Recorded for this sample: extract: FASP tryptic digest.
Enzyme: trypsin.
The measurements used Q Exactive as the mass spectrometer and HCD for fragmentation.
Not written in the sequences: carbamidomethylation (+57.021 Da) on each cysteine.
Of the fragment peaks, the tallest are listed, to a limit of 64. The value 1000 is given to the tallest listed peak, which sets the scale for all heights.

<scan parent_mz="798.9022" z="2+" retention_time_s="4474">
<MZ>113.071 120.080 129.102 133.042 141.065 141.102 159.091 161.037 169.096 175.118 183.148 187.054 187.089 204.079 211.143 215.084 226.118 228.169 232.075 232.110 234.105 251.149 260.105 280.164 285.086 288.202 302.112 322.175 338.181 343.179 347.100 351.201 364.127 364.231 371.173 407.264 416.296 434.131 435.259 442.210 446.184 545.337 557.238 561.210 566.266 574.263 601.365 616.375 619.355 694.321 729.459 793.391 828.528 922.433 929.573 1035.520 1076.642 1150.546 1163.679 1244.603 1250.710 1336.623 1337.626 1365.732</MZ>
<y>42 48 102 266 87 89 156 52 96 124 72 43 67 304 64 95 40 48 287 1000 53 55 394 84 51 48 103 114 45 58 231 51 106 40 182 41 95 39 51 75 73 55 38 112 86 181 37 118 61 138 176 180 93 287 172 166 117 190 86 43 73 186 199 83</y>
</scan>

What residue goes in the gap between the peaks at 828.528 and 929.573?
They sit 101.045 apart, and that matches threonine (T) (residue mass 101.048).

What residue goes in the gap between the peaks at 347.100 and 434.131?
A residue mass of 87.032, that of serine (S), matches the observed gap of 87.031.

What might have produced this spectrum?
CADSSFTVLAELRK
Confidence in the match: 99%

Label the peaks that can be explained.
416.296 -> y3 | 545.337 -> y4 | 616.375 -> y5 | 729.459 -> y6 | 828.528 -> y7 | 929.573 -> y8 | 1076.642 -> y9 | 1163.679 -> y10 | 1250.710 -> y11 | 1365.732 -> y12 | 232.075 -> b2 | 347.100 -> b3 | 434.131 -> b4 | 129.102 -> y1-H2O | 133.042 -> a1 | 204.079 -> a2 | 120.080 -> imm F
Probably mixed in: CVWDIEVQNNYR/2 at m/z 798.36, with 175.118 -> y1 | 260.105 -> b2 | 338.181 -> y2 | 446.184 -> b3 | 561.210 -> b4 | 566.266 -> y4 | 694.321 -> y5 | 793.391 -> y6 | 922.433 -> y7 | 1035.520 -> y8 | 1150.546 -> y9 | 1336.623 -> y10